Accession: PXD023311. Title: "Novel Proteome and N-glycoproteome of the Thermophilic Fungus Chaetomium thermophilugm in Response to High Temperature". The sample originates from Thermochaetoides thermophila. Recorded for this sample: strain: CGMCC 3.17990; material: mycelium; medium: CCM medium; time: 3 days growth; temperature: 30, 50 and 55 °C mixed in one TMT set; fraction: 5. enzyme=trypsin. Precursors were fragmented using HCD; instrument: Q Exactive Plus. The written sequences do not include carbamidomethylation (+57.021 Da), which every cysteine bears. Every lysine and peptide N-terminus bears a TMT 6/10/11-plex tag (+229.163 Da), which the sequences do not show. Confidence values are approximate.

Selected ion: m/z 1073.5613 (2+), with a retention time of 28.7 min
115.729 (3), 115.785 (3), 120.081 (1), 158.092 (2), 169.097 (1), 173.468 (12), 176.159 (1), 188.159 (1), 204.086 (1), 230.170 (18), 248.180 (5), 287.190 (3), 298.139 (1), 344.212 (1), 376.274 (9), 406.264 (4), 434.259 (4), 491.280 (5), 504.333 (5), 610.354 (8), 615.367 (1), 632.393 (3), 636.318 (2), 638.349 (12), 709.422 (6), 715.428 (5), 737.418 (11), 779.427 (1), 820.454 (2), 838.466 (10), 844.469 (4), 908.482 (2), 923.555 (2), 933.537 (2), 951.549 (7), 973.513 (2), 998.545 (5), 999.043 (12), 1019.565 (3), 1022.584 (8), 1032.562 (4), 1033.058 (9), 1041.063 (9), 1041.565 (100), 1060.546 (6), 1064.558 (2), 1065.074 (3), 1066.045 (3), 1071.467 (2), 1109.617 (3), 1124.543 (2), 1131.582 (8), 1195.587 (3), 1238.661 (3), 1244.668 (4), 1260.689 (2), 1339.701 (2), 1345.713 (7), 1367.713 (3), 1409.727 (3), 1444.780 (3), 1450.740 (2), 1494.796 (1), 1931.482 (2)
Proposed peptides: {"GFGFVTLASEEM[Oxidation]QQK": "very high"}
Modified residues: oxidation on M12
Calculated mass: 2145.1182 Da
Mass error: -4.7 ppm
Explained intensity: 75%
Bonds covered: 14 of 14
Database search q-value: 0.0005
From protein: RRM domain-containing protein (CTHT_0034440, G0S6C7)
Protein positions: 296-310
Neutral mass: 2145.108 Da
Residues whose order the peaks leave open: none
Annotated peaks:
376.27 → y1+
504.33 → y2+
632.39 → y3+
779.43 → y4+
1124.54 → y7+
1195.59 → y8+
287.19 → b1+
434.26 → b2+
491.28 → b3+
638.35 → b4+
737.42 → b5+
838.47 → b6+
951.55 → b7+
1022.58 → b8+
1109.62 → b9+
1238.66 → b10+
1367.71 → b11+
615.37 → y3-NH3+
715.43 → y4-CH4SO+
844.47 → y5-CH4SO+
973.51 → y6-CH4SO+
1060.55 → y7-CH4SO+
1131.58 → y8-CH4SO+
1244.67 → y9-CH4SO+
1345.71 → y10-CH4SO+
1444.78 → y11-CH4SO+
820.45 → b6-H2O+
933.54 → b7-H2O+
1450.74 → b12-CH4SO+
406.26 → a2+
610.35 → a4+
709.42 → a5+
923.56 → a7+
1339.70 → a11+
1041.57 → prec-CH4SO++
1064.56 → prec-H2O++
120.08 → immonium F
230.17 → cleaved tag